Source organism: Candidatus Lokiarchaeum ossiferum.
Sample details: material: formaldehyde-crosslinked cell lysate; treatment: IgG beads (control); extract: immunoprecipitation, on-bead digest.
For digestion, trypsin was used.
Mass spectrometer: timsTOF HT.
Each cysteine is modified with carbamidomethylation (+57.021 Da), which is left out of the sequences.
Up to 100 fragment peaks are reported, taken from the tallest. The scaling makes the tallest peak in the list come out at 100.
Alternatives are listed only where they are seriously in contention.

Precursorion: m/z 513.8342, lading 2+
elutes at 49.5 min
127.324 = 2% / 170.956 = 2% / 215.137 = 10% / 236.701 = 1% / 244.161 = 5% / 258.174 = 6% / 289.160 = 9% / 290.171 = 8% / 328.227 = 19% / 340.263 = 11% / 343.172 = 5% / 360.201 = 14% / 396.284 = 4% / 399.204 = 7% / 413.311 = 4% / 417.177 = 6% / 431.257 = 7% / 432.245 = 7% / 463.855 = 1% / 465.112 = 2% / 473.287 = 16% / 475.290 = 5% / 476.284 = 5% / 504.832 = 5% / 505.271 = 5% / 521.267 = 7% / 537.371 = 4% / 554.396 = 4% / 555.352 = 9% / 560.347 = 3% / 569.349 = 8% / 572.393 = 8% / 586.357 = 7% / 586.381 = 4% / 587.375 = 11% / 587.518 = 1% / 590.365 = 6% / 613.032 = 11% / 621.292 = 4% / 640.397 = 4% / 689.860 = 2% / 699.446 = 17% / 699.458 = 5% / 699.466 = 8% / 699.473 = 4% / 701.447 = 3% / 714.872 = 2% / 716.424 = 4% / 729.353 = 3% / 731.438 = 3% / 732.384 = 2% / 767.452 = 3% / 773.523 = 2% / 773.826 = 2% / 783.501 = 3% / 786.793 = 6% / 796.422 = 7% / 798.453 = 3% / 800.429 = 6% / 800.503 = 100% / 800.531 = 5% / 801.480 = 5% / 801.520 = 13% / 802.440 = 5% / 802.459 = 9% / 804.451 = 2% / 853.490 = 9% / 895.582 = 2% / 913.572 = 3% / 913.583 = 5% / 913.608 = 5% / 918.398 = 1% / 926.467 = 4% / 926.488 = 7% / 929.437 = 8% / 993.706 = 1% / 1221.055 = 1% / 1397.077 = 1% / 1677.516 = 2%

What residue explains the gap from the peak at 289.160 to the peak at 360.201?
Between the peaks lies a gap of 71.041, matching alanine (A), for which the residue mass is 71.037.

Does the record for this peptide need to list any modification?
None to report.

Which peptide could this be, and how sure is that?
IITLILAGGR (near certain, 99%)

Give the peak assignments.
y3 289.160
b3 328.227
internal-LIL 340.263
y4-NH3 343.172
y4 360.201
y5 473.287
precursor-H2O²⁺ 504.832
b5 554.396
y6-NH3 569.349
y6 586.357
y7 699.446
y8 800.503
y9-H2O 895.582
y9 913.583

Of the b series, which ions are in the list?
b3 and b5.

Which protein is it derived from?
Mannose-1-phosphate guanylyltransferase (NEF87_004241, A0ABY6HZE0), residues 6 to 15.

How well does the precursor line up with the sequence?
Expected m/z 513.8371; deviation -5.7 ppm.

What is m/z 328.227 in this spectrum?
Peak m/z 328.227 -> b3: the first 3 residues (IIT), charge 1+.